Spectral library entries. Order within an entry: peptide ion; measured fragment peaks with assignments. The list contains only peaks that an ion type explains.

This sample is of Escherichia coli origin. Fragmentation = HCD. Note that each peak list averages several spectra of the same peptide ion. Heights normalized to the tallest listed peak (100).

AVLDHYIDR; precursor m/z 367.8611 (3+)
86.098	100	imm. L/I
110.072	45	imm. H
112.088	6	imm. R-NH3
136.077	17	imm. Y
143.119	72	a2
158.093	5	y1-NH3
171.114	12	b2
175.120	36	y1
225.100	4	DH-CO internal
253.095	11	DH internal
290.148	4	y2
301.132	4	HY internal
352.182	41	y5²⁺
366.180	8	LDH internal
400.690	7	y6-H2O²⁺
403.233	14	y3
409.695	17	y6²⁺
457.233	9	y7-H2O²⁺
466.239	17	y7²⁺
515.771	3	y8²⁺
566.297	36	y4
703.358	11	y5
818.385	7	y6
P(correct): 99%

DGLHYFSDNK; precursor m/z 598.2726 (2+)
110.072	94	imm. H
120.081	19	imm. F
129.102	100	y1-H2O
130.086	25	y1-NH3
136.076	16	imm. Y
143.118	5	GL-CO internal
147.113	37	y1
171.113	5	GL internal
173.056	5	b2
243.145	6	y2-H2O
244.129	20	y2-NH3
251.151	6	LH internal
258.146	4	a3
261.156	70	y2
273.134	10	HY-CO internal
283.144	5	YF-CO internal
301.130	17	HY internal
308.172	10	GLH internal
311.138	6	YF internal
376.183	6	y3
395.204	21	a4
405.188	5	b4-H2O
423.199	48	b4
448.197	4	HYF internal
455.706	34	y7²⁺
463.214	14	y4
540.759	14	y9²⁺
558.266	15	a5
586.262	28	b5
589.763	10	parent-NH3²⁺
610.284	23	y5
705.334	7	a6
733.329	14	b6
756.321	5	y6-NH3
773.347	36	y6
802.349	5	b7-H2O
820.360	9	b7
910.403	14	y7
917.377	6	b8-H2O
935.388	23	b8
P(correct): 99%